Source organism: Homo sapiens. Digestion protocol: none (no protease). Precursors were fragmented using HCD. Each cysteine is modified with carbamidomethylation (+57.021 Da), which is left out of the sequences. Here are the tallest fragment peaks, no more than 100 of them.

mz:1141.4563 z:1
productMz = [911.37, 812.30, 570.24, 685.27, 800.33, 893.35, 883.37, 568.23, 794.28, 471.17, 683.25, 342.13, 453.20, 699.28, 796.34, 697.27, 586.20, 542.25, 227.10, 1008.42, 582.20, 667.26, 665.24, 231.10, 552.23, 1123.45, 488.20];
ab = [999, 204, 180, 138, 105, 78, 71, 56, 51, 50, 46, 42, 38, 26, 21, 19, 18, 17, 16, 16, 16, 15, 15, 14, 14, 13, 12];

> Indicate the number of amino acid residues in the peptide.
It has 10 residues.

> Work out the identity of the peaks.
internal-PE at 227.10, y2 at 231.10, b3 at 342.13, internal-PEPE at 453.20, internal-EPED at 471.17, b5 at 568.23, internal-PEDEV at 570.24, b6-18 at 665.24, b6 at 683.25, y6-18 at 685.27, internal-PEPEDE at 697.27, b7-18 at 794.28, y7 at 800.33, b7 at 812.30, a8 at 883.37, b8-18 at 893.35, b8 at 911.37, b9 at 1008.42, precursor-18 at 1123.45

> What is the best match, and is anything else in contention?
1) DPEPEDEVPD | 99%

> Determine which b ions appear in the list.
b3, b5, b6, b7, b8 and b9.

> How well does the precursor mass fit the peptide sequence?
The mass error is +2.8 ppm, as the calculated m/z is 1141.4532.

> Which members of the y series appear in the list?
y2 and y7.

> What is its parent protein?
Small ribosomal subunit protein uS5m (MRPS5, P82675), residues 394 to 403.